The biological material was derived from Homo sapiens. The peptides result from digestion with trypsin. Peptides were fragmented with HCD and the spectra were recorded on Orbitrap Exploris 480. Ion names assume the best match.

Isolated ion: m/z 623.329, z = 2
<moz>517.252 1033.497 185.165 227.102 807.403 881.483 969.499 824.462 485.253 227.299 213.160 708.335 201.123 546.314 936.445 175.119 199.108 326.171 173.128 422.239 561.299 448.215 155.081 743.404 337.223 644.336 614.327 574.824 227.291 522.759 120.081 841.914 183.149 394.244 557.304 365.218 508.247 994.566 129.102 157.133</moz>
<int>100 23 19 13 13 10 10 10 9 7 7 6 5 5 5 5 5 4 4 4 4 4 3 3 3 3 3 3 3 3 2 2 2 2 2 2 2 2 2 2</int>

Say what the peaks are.
y1 +R (175.119); y4 +SGE (448.215); y5 +L (561.299); y6 +M[Oxidation] (708.335); y7 +V (807.403); y8 +E (936.445); y9 +P (1033.497); y9 2+ (517.252); b2 +LV (213.160); y6-CH4SO (644.336); y7-CH4SO (743.404); y9-CH4SO (969.499); y9-CH4SO 2+ (485.253); y9-H2O 2+ (508.247); a2 (185.165); precursor-H2O 2+ (614.327); internal-LS-CO (173.128); internal-PE-CO (199.108); internal-LS (201.123); internal-PE (227.102); internal-VPE (326.171)

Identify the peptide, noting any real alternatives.
1. LVPEVM[Oxidation]LSGER (0.99)

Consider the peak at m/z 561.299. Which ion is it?
The peak at m/z 561.299 belongs to y5, i.e. the last 5 residues (LSGER), charge 1+.

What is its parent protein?
Integrin alpha-7 (ITGA7, Q13683), residues 349 to 359.